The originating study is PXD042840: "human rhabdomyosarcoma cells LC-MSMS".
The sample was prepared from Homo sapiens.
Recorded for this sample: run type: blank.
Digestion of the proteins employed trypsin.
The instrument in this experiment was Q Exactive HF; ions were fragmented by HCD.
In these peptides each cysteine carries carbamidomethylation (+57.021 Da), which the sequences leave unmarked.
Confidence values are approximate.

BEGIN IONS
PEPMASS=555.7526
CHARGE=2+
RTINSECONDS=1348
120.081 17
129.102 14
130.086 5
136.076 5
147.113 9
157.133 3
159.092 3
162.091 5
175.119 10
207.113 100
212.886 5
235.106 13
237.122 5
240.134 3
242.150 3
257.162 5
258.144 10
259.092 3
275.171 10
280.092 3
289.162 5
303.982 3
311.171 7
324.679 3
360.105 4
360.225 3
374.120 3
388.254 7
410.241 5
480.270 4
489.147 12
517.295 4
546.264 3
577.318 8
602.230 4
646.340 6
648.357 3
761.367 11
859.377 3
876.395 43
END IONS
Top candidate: SFDDEEIQK [almost certain, 99%]
Error: +2.7 ppm
Intensity explained: 75%
Cleavages seen: 7 of 8
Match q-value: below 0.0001
Fragment annotation:
| m/z | ion |
|---|---|
| 120.081 | Imm-F |
| 129.102 | y1-H2O |
| 130.086 | y1-NH3 |
| 147.113 | y1 |
| 207.113 | a2 |
| 235.106 | b2 |
| 242.150 | int IQ |
| 257.162 | y2-H2O |
| 258.144 | y2-NH3 |
| 259.092 | int EE |
| 275.171 | y2 |
| 360.105 | int DDE |
| 374.120 | int DEE |
| 388.254 | y3 |
| 489.147 | int DDEE |
| 517.295 | y4 |
| 646.340 | y5 |
| 761.367 | y6 |
| 876.395 | y7 |